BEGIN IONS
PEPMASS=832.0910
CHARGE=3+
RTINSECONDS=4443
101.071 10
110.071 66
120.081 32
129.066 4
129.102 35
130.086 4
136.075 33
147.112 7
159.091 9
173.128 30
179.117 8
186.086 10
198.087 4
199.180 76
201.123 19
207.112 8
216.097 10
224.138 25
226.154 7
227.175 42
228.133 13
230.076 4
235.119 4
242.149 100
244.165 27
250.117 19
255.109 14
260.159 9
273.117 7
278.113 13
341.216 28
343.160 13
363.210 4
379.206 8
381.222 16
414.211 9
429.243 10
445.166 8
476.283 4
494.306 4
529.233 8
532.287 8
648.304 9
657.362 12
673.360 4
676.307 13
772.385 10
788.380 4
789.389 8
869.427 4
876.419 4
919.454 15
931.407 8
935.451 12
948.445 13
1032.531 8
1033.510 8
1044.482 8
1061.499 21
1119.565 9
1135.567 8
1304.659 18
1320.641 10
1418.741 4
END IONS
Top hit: no confident match
Precursor neutral mass: 2493.251 Da

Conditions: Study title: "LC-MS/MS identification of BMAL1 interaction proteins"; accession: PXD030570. Species: Homo sapiens. For digestion, trypsin was used. These are HCD spectra acquired on Q Exactive.